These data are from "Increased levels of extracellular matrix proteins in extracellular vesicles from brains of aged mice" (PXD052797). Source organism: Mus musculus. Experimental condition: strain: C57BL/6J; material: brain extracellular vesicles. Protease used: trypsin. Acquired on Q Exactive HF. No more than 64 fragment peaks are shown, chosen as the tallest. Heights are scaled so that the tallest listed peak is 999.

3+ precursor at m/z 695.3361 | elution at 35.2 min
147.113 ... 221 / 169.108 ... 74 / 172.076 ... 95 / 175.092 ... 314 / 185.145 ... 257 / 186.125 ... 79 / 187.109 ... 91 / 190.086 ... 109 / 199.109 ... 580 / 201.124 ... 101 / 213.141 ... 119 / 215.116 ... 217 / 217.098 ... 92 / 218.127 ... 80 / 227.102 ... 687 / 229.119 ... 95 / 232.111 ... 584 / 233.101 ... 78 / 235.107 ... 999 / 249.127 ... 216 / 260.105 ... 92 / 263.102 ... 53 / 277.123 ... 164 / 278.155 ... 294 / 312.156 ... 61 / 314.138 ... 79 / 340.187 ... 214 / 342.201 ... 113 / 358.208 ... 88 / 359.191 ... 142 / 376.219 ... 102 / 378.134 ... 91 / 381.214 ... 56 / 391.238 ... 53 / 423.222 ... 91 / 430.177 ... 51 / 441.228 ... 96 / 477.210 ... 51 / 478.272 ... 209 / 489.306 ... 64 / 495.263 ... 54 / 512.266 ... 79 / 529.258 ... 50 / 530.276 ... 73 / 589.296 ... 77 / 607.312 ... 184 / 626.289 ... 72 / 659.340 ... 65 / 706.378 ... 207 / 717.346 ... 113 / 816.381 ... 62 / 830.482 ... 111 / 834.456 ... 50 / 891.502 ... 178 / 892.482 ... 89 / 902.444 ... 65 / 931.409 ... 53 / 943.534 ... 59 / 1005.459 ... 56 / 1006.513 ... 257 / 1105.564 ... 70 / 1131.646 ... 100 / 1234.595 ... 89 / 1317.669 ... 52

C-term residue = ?
K, that is, lysine.

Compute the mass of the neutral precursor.
It is 2082.986 Da, since (m/z − 1.00728) × 3 gives that value.

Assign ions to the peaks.
* 147.11 = y1
* 278.16 = y2
* 391.24 = y3
* 478.27 = y4
* 607.31 = y5
* 706.38 = y6
* 891.50 = y8
* 1006.51 = y9
* 263.10 = b2
* 589.30 = y5-H2O
* 1317.67 = y12-CH4SO
* 902.44 = y16-H2O++
* 235.11 = a2
* 340.19 = internal PEL
* 378.13 = internal TM[Oxidation]E

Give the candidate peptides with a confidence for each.
DFPELTM[Oxidation]EVDGKVESIMK
Confidence: 99%
Other possibilities: -

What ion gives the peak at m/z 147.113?
The peak at m/z 147.113 is the ion y1, which here means the last residue (K), charge 1+.